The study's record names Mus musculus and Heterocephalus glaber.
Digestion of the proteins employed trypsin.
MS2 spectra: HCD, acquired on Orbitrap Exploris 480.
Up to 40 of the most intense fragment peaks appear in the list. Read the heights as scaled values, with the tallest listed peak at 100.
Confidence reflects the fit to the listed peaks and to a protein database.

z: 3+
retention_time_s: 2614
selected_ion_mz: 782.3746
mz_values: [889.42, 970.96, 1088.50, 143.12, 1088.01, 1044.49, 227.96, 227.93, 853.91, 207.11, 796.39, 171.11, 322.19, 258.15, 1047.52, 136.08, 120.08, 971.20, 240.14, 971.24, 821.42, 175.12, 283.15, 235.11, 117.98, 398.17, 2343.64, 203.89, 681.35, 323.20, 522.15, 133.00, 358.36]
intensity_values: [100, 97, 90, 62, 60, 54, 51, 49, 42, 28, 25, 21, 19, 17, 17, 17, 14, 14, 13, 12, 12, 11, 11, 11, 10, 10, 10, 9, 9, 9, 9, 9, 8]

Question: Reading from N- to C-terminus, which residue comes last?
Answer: Arginine (R).

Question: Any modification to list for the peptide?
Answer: No modifications to list.

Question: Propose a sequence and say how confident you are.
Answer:
* GLSFYADTERASPEQLEEFR: high, 99%

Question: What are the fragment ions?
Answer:
120.08,immonium F
136.08,immonium Y
143.12,a2
171.11,b2
175.12,y1
207.11,int SF-CO
235.11,int SF
240.14,b3-H2O
258.15,b3
322.19,y2
398.17,int SFY
681.35,y11 2+
796.39,y13 2+
821.42,y6
853.91,y14 2+
889.42,y15 2+
970.96,y16 2+
1044.49,y17 2+
1047.52,y8
1088.01,y18 2+
1088.50,y18 2+ isotope

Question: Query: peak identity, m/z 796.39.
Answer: The signal at m/z 796.39 is annotated y13 2+: the last 13 residues (TERASPEQLEEFR), charge 2+.

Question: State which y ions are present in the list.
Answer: y1, y2, y6, y8, y11, y13, y14, y15, y16, y17 and y18.